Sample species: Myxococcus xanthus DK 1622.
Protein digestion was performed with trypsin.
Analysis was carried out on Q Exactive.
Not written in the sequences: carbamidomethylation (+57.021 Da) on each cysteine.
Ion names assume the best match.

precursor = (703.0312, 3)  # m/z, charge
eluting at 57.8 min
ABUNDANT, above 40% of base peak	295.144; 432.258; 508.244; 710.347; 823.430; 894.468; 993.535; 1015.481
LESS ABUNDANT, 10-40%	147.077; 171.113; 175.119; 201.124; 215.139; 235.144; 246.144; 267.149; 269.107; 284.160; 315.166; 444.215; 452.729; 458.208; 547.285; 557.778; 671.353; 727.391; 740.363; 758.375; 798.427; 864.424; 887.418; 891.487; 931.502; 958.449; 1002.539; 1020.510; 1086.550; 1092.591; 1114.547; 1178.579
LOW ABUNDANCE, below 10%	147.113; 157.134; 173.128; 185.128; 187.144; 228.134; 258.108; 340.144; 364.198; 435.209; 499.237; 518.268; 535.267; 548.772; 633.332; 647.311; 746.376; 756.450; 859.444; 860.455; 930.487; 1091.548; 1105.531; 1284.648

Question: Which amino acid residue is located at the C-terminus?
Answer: Arginine, R.

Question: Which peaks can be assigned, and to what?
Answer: 157.134 AL-CO internal, 171.113 VA internal, 175.119 y(1), 185.128 AL internal, 228.134 QV internal, 258.108 QE internal, 432.258 y(4), 435.209 b(8)-H2O^2, 444.215 b(8)^2, 499.237 b(9)-H2O^2, 508.244 b(9)^2, 547.285 y(5), 548.772 b(10)-H2O^2, 557.778 b(10)^2, 671.353 b(6), 710.347 y(6), 740.363 b(7)-H2O, 758.375 b(7), 823.430 y(7), 887.418 b(8), 894.468 y(8), 993.535 y(9), 1015.481 b(9), 1086.550 a(10), 1114.547 b(10), 1284.648 b(12)

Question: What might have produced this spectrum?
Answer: LRQEGSSEQVVALYDSAVR [0.99]

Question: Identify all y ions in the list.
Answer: y1, y4, y5, y6, y7, y8 and y9.